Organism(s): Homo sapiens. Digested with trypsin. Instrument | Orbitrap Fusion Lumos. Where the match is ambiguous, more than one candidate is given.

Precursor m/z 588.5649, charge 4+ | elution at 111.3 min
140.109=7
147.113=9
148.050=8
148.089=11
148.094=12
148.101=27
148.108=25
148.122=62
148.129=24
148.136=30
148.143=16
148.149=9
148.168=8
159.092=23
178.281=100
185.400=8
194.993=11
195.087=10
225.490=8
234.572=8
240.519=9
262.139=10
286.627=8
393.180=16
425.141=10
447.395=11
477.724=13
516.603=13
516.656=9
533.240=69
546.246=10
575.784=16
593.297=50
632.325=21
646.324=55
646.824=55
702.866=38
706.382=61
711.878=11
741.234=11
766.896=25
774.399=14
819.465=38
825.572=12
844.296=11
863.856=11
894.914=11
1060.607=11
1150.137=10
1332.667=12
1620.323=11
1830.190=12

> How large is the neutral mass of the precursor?
Applying (m/z − 1.00728) × 4 yields 2350.230 Da.

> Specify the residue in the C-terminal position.
Lysine, symbol K.

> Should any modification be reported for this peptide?
No, nothing to report.

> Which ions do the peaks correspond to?
147.11 -> y1 +K | 262.14 -> y2 +D | 393.18 -> y3 +M | 593.30 -> y5 +SL | 706.38 -> y6 +I | 819.47 -> y7 +I | 1060.61 -> y9 +LQ | 195.09 -> b2 +HG | 425.14 -> b4 +DD | 533.24 -> b9²⁺ | 646.32 -> b11²⁺ +LI | 702.87 -> b12²⁺ +L | 766.90 -> b13²⁺ +Q | 646.82 -> b11²⁺+i

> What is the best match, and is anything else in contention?
HGDDLRQDQLILQIISLMDK 99%

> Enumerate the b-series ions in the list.
b2, b4, b9, b11, b12 and b13.

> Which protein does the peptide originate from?
Phosphatidylinositol 3-kinase catalytic subunit type 3 (PIK3C3, Q8NEB9), residues 637 to 656.

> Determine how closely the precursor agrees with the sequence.
The calculated m/z comes out at 588.5651, for an error of -0.4 ppm.